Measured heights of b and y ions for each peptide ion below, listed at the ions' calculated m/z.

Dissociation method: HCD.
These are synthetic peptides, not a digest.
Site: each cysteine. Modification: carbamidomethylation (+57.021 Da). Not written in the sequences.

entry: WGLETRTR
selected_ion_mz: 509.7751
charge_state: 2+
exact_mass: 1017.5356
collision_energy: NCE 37
masses: [175.119, 244.108, 267.161, 276.167, 331.683, 357.192, 388.225, 416.735, 432.268, 486.235, 533.315, 662.358, 743.383, 775.442, 832.464, 844.431]
heights: [97, 100, 100, 39, 10, 13, 30, 79, 7, 7, 38, 25, 13, 20, 66, 13]
label: ["y1", "b2", "y4 2+", "y2", "y5 2+", "b3", "y6 2+", "y7 2+", "y3", "b4", "y4", "y5", "b6", "y6", "y7", "b7"]

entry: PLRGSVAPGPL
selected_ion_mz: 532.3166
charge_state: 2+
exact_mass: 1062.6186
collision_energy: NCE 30
masses: [132.102, 229.155, 286.176, 341.206, 367.245, 383.229, 389.732, 418.243, 454.266, 466.769, 511.299, 610.367, 681.404, 778.457, 835.478]
heights: [4, 69, 15, 3, 1, 70, 4, 7, 5, 4, 1, 9, 100, 1, 36]
label: ["y1", "y2", "y3", "b7 2+", "b3", "y4", "b8 2+", "b9 2+", "y5", "b10 2+", "b5", "b6", "b7", "b8", "b9"]

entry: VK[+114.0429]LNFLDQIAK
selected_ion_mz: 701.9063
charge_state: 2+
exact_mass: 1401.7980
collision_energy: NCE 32
masses: [147.113, 218.150, 331.234, 342.214, 415.250, 455.298, 459.293, 472.764, 536.793, 569.341, 574.320, 652.372, 687.404, 716.409, 829.493, 834.472, 944.520, 948.515, 1061.599, 1072.579, 1185.663, 1256.700, 1303.737]
heights: [11, 23, 9, 20, 1, 14, 15, 3, 1, 3, 18, 25, 18, 8, 5, 22, 4, 54, 100, 9, 2, 1, 4]
label: ["y1", "y2", "y3", "b2", "b6 2+", "b3", "y4", "b7 2+", "b8 2+", "b4", "y5", "y10 2+", "y6", "b5", "b6", "y7", "b7", "y8", "y9", "b8", "b9", "b10", "y10"]

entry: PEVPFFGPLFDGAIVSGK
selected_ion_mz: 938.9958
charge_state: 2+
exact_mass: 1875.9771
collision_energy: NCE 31
masses: [147.113, 204.134, 227.103, 291.166, 326.171, 390.235, 423.224, 503.319, 552.308, 570.292, 574.356, 580.819, 631.377, 717.361, 746.404, 774.382, 776.414, 825.948, 893.473, 1103.609, 1160.631, 1307.699, 1454.768, 1551.821]
heights: [4, 7, 100, 19, 33, 11, 2, 6, 3, 2, 2, 1, 20, 4, 12, 2, 7, 2, 9, 15, 23, 11, 3, 15]
label: ["y1", "y2", "b2", "y3", "b3", "y4", "b4", "y5", "y11 2+", "b5", "y6", "y12 2+", "y7", "b6", "y8", "b7", "y15 2+", "y16 2+", "y9", "y11", "y12", "y13", "y14", "y15"]

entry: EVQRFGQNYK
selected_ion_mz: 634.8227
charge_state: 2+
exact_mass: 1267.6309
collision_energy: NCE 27
masses: [147.113, 229.118, 310.176, 357.177, 423.217, 424.219, 456.738, 480.238, 513.278, 520.767, 552.278, 561.770, 570.301, 609.299, 660.346, 717.368, 756.367, 845.426, 912.469, 959.469, 1040.527, 1122.533]
heights: [71, 17, 65, 5, 6, 29, 3, 28, 32, 40, 9, 25, 62, 32, 21, 15, 29, 55, 17, 100, 24, 66]
label: ["y1", "b2", "y2", "b3", "b7 2+", "y3", "y7 2+", "b8 2+", "b4", "y8 2+", "y4", "b9 2+", "y9 2+", "y5", "b5", "b6", "y6", "b7", "y7", "b8", "y8", "b9"]

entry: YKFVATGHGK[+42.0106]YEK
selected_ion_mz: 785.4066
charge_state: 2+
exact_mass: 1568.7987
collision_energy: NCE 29
masses: [147.113, 276.155, 292.166, 439.234, 516.759, 538.302, 566.301, 609.340, 639.828, 666.346, 703.875, 710.387, 712.354, 767.409, 803.405, 860.426, 904.468, 961.489, 1032.511, 1131.595, 1278.648, 1294.658]
heights: [9, 5, 70, 60, 11, 16, 5, 20, 41, 33, 25, 4, 6, 13, 19, 41, 4, 61, 100, 69, 83, 4]
label: ["y1", "y2", "b2", "b3", "y9 2+", "b4", "b10 2+", "b5", "y11 2+", "y5", "y12 2+", "b6", "b12 2+", "b7", "y6", "y7", "b8", "b9", "y9", "b10", "y11", "b11"]

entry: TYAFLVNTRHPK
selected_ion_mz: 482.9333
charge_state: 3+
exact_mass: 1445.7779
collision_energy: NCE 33
masses: [147.113, 191.116, 244.166, 265.118, 336.155, 376.712, 381.224, 426.246, 482.788, 537.326, 556.322, 591.841, 638.373, 673.372, 752.416, 851.485, 964.569]
heights: [6, 15, 39, 24, 5, 3, 4, 12, 24, 3, 33, 100, 5, 12, 22, 18, 8]
label: ["y1", "y3 2+", "y2", "b2", "b3", "y6 2+", "y3", "y7 2+", "y8 2+", "y4", "y9 2+", "y10 2+", "y5", "y11 2+", "y6", "y7", "y8"]

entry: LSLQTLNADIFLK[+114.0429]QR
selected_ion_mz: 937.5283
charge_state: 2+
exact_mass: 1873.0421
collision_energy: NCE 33
masses: [175.119, 201.123, 303.178, 314.207, 442.266, 543.314, 545.315, 656.398, 658.399, 666.375, 770.441, 780.928, 805.468, 841.478, 918.552, 956.505, 1033.579, 1104.616, 1218.659, 1331.743, 1432.791, 1560.849]
heights: [9, 17, 20, 4, 7, 10, 22, 3, 21, 1, 2, 2, 44, 3, 44, 2, 47, 49, 100, 48, 56, 8]
label: ["y1", "b2", "y2", "b3", "b4", "b5", "y3", "b6", "y4", "y10 2+", "b7", "y12 2+", "y5", "b8", "y6", "b9", "y7", "y8", "y9", "y10", "y11", "y12"]

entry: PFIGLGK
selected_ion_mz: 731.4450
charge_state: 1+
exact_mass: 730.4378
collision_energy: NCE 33
masses: [147.113, 204.134, 245.128, 317.218, 358.213, 374.240, 415.234, 487.324, 528.318, 585.340, 634.392]
heights: [8, 31, 90, 24, 26, 100, 92, 77, 33, 13, 23]
label: ["y1", "y2", "b2", "y3", "b3", "y4", "b4", "y5", "b5", "b6", "y6"]

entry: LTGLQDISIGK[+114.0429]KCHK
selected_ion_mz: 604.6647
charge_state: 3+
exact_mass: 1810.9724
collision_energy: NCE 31
masses: [147.113, 215.139, 272.160, 284.172, 436.232, 444.202, 536.290, 572.297, 592.832, 628.330, 650.346, 714.375, 770.917, 799.428, 814.435, 828.446, 833.441, 849.951, 871.457, 984.541, 1071.573, 1184.657, 1299.684]
heights: [8, 20, 5, 4, 3, 6, 7, 5, 15, 2, 23, 33, 13, 100, 3, 47, 3, 54, 19, 5, 18, 3, 3]
label: ["y1", "b2", "b3", "y2", "y6 2+", "y3", "y8 2+", "y4", "y9 2+", "b6", "y10 2+", "y11 2+", "y12 2+", "y13 2+", "y5", "b8", "b14 2+", "y14 2+", "y6", "y7", "y8", "y9", "y10"]

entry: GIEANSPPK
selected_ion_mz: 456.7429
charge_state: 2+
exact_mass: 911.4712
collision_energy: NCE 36
masses: [147.113, 171.113, 244.166, 300.155, 341.218, 428.250, 542.293, 613.330, 742.373]
heights: [6, 18, 26, 3, 100, 17, 7, 20, 38]
label: ["y1", "b2", "y2", "b3", "y3", "y4", "y5", "y6", "y7"]

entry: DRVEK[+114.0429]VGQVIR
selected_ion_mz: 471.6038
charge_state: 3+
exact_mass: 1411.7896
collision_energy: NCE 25
masses: [175.119, 258.169, 272.135, 286.679, 288.203, 336.214, 371.204, 371.696, 387.271, 421.230, 449.741, 457.283, 500.246, 513.770, 515.330, 563.304, 572.352, 671.420, 742.384, 841.453, 898.474]
heights: [5, 1, 3, 2, 8, 2, 4, 17, 18, 17, 5, 5, 20, 5, 19, 3, 100, 19, 14, 4, 1]
label: ["y1", "y4 2+", "b2", "y5 2+", "y2", "y6 2+", "b3", "b5 2+", "y3", "b6 2+", "b7 2+", "y7 2+", "b4", "b8 2+", "y4", "b9 2+", "y5", "y6", "b5", "b6", "b7"]